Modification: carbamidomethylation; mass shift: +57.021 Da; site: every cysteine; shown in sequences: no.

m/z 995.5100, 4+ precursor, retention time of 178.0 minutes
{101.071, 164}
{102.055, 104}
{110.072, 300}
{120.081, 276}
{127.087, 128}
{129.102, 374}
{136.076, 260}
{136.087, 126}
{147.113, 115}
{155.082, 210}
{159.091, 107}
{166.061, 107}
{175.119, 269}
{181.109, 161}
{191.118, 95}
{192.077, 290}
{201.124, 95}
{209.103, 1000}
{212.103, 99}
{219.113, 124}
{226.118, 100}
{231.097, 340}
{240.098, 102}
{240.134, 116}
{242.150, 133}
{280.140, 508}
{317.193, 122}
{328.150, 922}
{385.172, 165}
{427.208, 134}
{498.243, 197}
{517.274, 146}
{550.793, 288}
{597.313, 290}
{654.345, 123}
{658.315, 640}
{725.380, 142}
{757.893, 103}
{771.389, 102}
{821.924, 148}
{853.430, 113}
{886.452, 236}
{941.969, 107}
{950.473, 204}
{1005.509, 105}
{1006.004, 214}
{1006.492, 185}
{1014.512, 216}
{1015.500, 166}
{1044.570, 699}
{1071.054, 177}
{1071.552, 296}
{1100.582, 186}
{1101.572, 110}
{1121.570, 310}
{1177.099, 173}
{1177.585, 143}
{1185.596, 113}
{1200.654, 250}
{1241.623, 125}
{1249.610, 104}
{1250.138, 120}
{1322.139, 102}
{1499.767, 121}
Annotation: 175.12 (y_1 +R); 317.19 (y_3 +AA); 517.27 (y_5 +AE); 1100.58 (y_10); 550.79 (y_10++); 757.89 (y_14++); 821.92 (y_15++ +Q); 886.45 (y_16++ +E); 950.47 (y_17++ +Q); 1014.51 (y_18++ +Q); 1071.05 (y_19++ +L); 1121.57 (y_20++ +T); 1185.60 (y_21++ +Q); 1249.61 (y_22++ +Q); 209.10 (b_2 +AH); 280.14 (b_3 +A); 427.21 (b_4 +F); 498.24 (b_5 +A); 597.31 (b_6 +V); 725.38 (b_7 +Q); 853.43 (b_8 +Q); 941.97 (y_17-NH3++); 1005.51 (y_18-H2O++); 1006.00 (y_18-NH3++); 1177.10 (y_21-NH3++); 181.11 (a_2); 191.12 (AF-CO internal); 219.11 (AF internal); 242.15 (LQ internal); 101.07 (Imm-Q); 102.06 (Imm-E); 110.07 (Imm-H); 120.08 (Imm-F); 1071.55 (y_19++ isotope)
Peptide: AHAFAVQQKEQELQQTLQQEQSVLDQLRGEAEAAR selected as M+1
Confidence: 90%
Not ruled out: n/a
Elemental formula: C168H273N53O59 | Calculated monoisotopic mass: 3976.9991 Da | Intensity explained: 53% | Backbone bonds with an ion: 20 of 34 | Precursor neutral mass: 3978.011 Da (M+1 peak)

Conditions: The sample derives from Homo sapiens. Sample details: material: peripheral blood mononuclear cells; treatment: inflammatory stimulation; extract: nuclear proteins; method: Q Exactive LC-MS/MS. Cleavage enzyme: trypsin. Fragmentation | HCD.